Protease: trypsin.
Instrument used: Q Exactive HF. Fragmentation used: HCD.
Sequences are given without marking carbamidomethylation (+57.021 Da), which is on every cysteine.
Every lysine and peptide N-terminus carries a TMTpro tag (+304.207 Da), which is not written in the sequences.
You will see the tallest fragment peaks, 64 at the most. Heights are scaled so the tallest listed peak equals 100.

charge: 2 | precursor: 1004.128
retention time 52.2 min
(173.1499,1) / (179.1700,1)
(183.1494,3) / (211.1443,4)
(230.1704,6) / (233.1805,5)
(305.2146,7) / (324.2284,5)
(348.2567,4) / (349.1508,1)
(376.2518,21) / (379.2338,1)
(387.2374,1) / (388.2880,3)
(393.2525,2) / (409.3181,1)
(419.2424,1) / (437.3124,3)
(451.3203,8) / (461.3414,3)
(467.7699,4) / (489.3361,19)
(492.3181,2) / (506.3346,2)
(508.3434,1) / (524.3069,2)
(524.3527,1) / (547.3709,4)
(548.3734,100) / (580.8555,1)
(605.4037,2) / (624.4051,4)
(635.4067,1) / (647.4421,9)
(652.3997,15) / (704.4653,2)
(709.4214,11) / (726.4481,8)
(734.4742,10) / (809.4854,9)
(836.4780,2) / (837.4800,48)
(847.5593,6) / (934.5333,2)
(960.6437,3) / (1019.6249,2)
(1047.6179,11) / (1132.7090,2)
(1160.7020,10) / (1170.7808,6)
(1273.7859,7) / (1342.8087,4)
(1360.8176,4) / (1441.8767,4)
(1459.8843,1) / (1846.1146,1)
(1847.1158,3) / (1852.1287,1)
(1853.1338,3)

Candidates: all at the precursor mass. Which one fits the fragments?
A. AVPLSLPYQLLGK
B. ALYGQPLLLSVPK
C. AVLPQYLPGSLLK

Answer: B
The b and y ion matches total 3 for A, 18 for B and 2 for C.

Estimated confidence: very high, 99%
Peak annotations: 183.1494: PL-CO internal | 211.1443: PL internal | 305.2146: intact tag | 324.2284: PLL internal | 348.2567: a1 | 349.1508: YGQ internal | 376.2518: b1 | 437.3124: PLLL internal | 451.3203: y1 | 461.3414: a2 | 489.3361: b2 | 548.3734: y2 | 624.4051: a3 | 647.4421: y3 | 652.3997: b3 | 709.4214: b4 | 734.4742: y4 | 809.4854: a5 | 837.4800: b5 | 847.5593: y5 | 934.5333: b6 | 960.6437: y6 | 1019.6249: a7 | 1047.6179: b7 | 1132.7090: a8 | 1160.7020: b8 | 1170.7808: y8 | 1273.7859: b9 | 1342.8087: b10-H2O | 1360.8176: b10 | 1441.8767: b11-H2O | 1459.8843: b11